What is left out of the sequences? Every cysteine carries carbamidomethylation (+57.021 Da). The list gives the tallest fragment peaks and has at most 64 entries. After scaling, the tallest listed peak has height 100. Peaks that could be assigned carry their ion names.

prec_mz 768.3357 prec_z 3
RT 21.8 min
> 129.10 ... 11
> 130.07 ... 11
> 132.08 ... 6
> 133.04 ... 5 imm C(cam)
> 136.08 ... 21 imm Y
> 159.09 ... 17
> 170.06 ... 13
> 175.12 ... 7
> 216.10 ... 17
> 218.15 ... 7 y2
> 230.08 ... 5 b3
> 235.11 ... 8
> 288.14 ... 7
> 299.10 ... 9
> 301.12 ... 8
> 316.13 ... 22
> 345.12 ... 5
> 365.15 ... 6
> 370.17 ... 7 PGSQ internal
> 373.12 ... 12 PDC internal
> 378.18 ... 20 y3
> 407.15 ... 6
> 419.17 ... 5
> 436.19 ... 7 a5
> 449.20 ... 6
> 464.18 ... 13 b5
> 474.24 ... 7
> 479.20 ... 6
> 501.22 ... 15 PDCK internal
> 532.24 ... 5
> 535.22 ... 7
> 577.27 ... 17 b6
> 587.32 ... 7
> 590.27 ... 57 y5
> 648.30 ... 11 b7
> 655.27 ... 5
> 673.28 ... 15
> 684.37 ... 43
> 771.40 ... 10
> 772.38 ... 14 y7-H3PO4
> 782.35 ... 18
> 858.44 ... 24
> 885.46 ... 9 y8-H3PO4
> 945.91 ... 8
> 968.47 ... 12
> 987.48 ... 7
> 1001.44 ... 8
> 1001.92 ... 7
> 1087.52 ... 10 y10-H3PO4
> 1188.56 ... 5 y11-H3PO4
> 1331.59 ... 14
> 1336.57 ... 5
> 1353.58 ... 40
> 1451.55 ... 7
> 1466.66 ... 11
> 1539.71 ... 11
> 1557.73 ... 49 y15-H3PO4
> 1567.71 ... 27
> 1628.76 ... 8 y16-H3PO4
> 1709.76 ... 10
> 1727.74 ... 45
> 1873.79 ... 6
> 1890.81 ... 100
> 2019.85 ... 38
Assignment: GGDYALAPGSQTSDLS(ph)LPDCKA
Match confidence: 0.95
Modifications: phosphorylation on S16 | Chemical formula: C93H148N25O39PS | Precursor mass error: +1.2 ppm | Bond coverage: 7 of 21 | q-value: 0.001 | Protein's organism: Mus musculus | Measured neutral mass: 2301.985 Da | Residues the ladder does not order: G1-D3, Y4-A5, P8-L17, P18-D19, K21-A22

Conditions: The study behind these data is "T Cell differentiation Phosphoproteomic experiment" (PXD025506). The sample analysed here came from Mus musculus. Experimental condition: strain: D10.G4.1 T cell line; material: CD4+ T cells; time: 10 min; medium: RPMI 1640 with 10% fetal bovine serum and IL-2; extract: Fe-NTA phosphopeptide enrichment of tryptic digest. Digest: trypsin. What were the spectra measured on? Q Exactive HF.